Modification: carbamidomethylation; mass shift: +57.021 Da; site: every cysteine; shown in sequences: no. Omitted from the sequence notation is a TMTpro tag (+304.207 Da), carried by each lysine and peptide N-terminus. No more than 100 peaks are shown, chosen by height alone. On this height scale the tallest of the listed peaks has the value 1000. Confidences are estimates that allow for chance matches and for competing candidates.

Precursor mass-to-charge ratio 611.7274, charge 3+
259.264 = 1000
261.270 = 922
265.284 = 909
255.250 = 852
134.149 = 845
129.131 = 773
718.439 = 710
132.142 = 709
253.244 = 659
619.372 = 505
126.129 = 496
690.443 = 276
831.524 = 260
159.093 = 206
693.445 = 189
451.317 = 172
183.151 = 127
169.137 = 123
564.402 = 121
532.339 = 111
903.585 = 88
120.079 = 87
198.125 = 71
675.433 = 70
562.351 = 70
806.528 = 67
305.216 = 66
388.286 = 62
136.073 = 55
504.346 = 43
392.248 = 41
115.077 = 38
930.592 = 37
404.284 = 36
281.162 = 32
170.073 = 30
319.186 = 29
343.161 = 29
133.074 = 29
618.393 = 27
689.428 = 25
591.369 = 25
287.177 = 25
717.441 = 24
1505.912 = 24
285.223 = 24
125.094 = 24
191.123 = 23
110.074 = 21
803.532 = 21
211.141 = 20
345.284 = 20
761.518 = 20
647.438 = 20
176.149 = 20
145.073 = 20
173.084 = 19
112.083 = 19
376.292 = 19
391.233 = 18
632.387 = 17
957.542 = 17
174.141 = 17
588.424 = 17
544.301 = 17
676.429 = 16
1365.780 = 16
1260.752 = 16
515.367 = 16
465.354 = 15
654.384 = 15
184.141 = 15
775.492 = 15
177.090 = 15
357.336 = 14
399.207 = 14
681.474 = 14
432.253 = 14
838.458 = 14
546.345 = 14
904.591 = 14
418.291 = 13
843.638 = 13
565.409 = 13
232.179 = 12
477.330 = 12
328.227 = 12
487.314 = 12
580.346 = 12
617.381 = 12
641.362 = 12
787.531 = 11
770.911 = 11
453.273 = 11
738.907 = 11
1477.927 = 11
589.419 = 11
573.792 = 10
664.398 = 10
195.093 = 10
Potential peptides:
#1 SIGGVLVPLELK | high
PTMs: only the fixed ones
Chemical formula: C73[13C]14H151N15[15N]4O22
Theoretical neutral mass: 1832.1632 Da
Bond coverage: 10 of 11
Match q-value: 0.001
Protein: CB1 cannabinoid receptor-interacting protein 1 (Cnrip1, G3HEF9)
Location: 63-74
Species: Cricetulus griseus
Observed mass: 1832.160 Da
Cleavage: one end was not made by the enzyme
Residues whose order the peaks leave open: I2-G3
Assignments:
- 126.13: reporter ion
- 129.13: reporter ion
- 132.14: reporter ion
- 134.15: reporter ion
- 305.22: intact tag
- 392.25: b1
- 451.32: y1
- 453.27: internal PLEL
- 477.33: a2
- 487.31: b2-H2O
- 562.35: b3
- 564.40: y2
- 565.41: y2 iso1
- 619.37: b4
- 675.43: y3-H2O
- 690.44: a5
- 693.45: y3
- 718.44: b5
- 803.53: a6
- 806.53: y4
- 831.52: b6
- 903.59: y5
- 904.59: y5 iso1
- 930.59: b7

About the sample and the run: The sample under study is from Cricetulus griseus. The sample: run type: fraction series; strain: CHO-K1 GS; material: cells; extract: tryptic peptides, high pH reversed-phase fraction; fraction: fraction 4. The peptides result from digestion with trypsin. MS used: timsTOF Pro.